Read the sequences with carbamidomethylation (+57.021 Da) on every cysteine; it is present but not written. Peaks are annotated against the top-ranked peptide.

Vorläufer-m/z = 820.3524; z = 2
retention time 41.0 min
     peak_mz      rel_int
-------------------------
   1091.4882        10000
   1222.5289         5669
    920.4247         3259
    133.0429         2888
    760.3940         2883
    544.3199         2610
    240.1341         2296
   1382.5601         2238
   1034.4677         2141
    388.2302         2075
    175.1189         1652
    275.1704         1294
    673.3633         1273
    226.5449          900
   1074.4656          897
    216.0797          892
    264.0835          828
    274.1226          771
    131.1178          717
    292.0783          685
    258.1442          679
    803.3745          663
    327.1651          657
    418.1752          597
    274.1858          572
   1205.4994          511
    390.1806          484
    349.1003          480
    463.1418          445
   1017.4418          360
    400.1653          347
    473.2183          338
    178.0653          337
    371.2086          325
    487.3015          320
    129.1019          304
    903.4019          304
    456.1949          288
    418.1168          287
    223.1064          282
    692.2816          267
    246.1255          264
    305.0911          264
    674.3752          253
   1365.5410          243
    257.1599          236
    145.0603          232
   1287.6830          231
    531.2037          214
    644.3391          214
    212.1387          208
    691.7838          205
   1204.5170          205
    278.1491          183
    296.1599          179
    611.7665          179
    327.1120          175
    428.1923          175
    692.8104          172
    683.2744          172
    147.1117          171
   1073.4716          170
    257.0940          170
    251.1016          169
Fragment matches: y10 (1091.49), y11 (1222.53), y8 (920.42), C(cam) immonium (133.04), y7 (760.39), y5 (544.32), b3-H2O (240.13), y12 (1382.56), y9 (1034.47), y3 (388.23), y1 (175.12), y6 (673.36), y10-NH3 (1074.47), int. CM-CO (264.08), int. LC (274.12), int. CM (292.08), b3 (258.14), b4 (418.18), y2 (274.19), y11-NH3 (1205.50), a4 (390.18), int. CMG (349.10), int. CMGN (463.14), y9-NH3 (1017.44), b4-H2O (400.17), y4 (487.30), y8-NH3 (903.40), y12^2 isotope (692.28), int. LC-CO (246.13), y12-NH3 (1365.54), y2-NH3 (257.16), b2 (145.06), b5-H2O (531.20), y12^2 (691.78), y11-H2O (1204.52), y11^2 (611.77), y12-NH3^2 (683.27), y10-H2O (1073.47)
Best candidate: GSLCMGNCSEGVNVR
ID confidence: confident
Modified residues: only the fixed ones; Elemental formula: C62H106N22O24S3; Calculated monoisotopic mass: 1638.6912 Da; Explained intensity: 83%; Cleavages seen: 13 of 14; Protein: NADH:ubiquinone oxidoreductase 24 kD subunit (Ferpe_0856, H9UBS7); Species: Fervidobacterium pennivorans; Observed mass: 1638.690 Da; Residues whose order the peaks leave open: G1-S2

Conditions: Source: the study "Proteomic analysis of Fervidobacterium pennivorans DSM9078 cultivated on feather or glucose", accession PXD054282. The material is from Fervidobacterium pennivorans DSM 9078. Sample details: strain: DSM 9078; genome: CP003260. Peptides were generated by digestion with trypsin. The mass spectrometer used for acquisition was Orbitrap Exploris 480.